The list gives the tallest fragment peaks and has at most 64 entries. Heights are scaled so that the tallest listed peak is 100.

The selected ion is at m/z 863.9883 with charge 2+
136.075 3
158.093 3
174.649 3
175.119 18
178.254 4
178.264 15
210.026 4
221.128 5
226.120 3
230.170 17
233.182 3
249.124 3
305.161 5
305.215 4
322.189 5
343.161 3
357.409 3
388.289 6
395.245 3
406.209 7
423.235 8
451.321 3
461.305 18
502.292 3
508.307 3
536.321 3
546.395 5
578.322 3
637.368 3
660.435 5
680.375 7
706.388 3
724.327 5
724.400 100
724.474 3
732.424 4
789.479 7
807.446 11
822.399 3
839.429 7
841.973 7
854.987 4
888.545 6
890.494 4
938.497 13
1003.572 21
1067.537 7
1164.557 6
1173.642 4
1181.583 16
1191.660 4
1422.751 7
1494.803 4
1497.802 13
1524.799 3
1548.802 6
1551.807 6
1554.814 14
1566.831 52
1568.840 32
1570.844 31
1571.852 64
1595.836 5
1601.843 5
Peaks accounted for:
y1 +R: 175.12
y2 +F: 322.19
y3 +T: 423.24
y4 +L: 536.32
y5 +T: 637.37
y6 +S: 724.40
y7 +D: 839.43
y8 +V: 938.50
y9 +E: 1067.54
y10 +N: 1181.58
y11^2 +K[+304.2071]: 807.45
b2 +IK[+304.2071]: 546.40
b3 +N: 660.44
b4 +E: 789.48
b5 +V: 888.55
b6 +D: 1003.57
b6^2: 502.29
b8 +ST: 1191.66
y1-NH3: 158.09
y2-NH3: 305.16
y3-NH3: 406.21
y6-H2O: 706.39
y7-NH3: 822.40
y10-NH3: 1164.56
b8-H2O: 1173.64
precursor-H2O^2: 854.99
int. TF-CO: 221.13
int. TF: 249.12
int. NEV: 343.16
cleaved tag: 305.22
Best candidate: IK[+304.2071]NEVDSTLTFR
ID confidence: 99%
Modified residues: a TMTpro tag on K2
Molecular formula: C70[13C]7H128N18[15N]2O24
Calculated monoisotopic mass: 1725.9586 Da
Precursor mass error: +2.0 ppm
Explained intensity: 45%
Protein: Succinate dehydrogenase [ubiquinone] iron-sulfur subunit, mitochondrial (Sdhb, Q9CQA3)
Location: 81-92
Observed mass: 1725.962 Da

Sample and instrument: Sample origin: Mus musculus. Sample details: material: heart. Proteins were subjected to digestion with trypsin. Fragmentation: HCD; instrument: Orbitrap Fusion Lumos.